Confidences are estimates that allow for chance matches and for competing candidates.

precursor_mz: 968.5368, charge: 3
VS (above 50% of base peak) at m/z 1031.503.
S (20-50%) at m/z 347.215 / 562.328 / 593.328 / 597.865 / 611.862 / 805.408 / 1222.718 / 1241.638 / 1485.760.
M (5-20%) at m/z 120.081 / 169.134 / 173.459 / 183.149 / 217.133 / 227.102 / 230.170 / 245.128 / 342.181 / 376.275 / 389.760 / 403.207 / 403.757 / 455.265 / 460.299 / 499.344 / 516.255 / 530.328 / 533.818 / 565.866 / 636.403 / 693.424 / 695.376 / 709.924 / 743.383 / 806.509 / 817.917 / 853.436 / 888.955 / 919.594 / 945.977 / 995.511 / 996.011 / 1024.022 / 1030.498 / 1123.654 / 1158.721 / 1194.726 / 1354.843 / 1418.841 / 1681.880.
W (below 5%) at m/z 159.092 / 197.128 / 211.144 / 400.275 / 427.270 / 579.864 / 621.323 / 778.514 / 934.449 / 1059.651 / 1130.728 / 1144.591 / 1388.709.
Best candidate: [TMT6plex]-AVVHGILM[Oxidation]GVPVPFPIPEPDGC[Carbamidomethyl]K[TMT6plex]
Confidence: near certain, 99%
Other possibilities: none found
Mods: a TMT 6/10/11-plex tag on the N-terminus, oxidation on M8, carbamidomethylation on C22 and a TMT 6/10/11-plex tag on K23
Formula: C128[13C]8H217N29[15N]2O34S2
Theoretical neutral mass: 2902.5855 Da
Matched intensity: 79%
Bonds covered: 18 of 22
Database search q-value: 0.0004
Protein match: NPC intracellular cholesterol transporter 2 (NPC2, P61916)
Taxon: Homo sapiens
Residues whose order the peaks leave open: A1-V2, P11-V12, P19-D20, G21-C22
What each peak is: 376.275: y1 | 593.328: y3 | 805.408: y5 | 403.207: y5^2 | 934.449: y6 | 1031.503: y7 | 516.255: y7^2 | 1144.591: y8 | 1241.638: y9 | 621.323: y9^2 | 1388.709: y10 | 1485.760: y11 | 743.383: y11^2 | 1681.880: y13 | 400.275: b2 | 499.344: b3 | 636.403: b4 | 693.424: b5 | 347.215: b5^2 | 806.509: b6 | 403.757: b6^2 | 919.594: b7 | 460.299: b7^2 | 533.818: b8^2 | 1123.654: b9 | 562.328: b9^2 | 1222.718: b10 | 611.862: b10^2 | 1418.841: b12 | 709.924: b12^2 | 1059.651: b9-64 | 1158.721: b10-64 | 1354.843: b12-64 | 778.514: a6 | 1194.726: a10 | 169.134: int(VP-28) | 183.149: int(PI-28) | 197.128: int(VP) | 211.144: int(PI) | 217.133: int(PF-28) | 227.102: int(PE) | 245.128: int(PF) | 342.181: int(PFP) | 455.265: int(PFPI) | 120.081: imm F | 230.170: tag ion

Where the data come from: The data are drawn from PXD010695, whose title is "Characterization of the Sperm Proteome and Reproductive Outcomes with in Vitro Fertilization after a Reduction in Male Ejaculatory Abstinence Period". The sample is from Homo sapiens. Sample details: material: sperm from semen; clinical group: normal. The digestion used trypsin. Instrument = Orbitrap Fusion; fragmentation = HCD.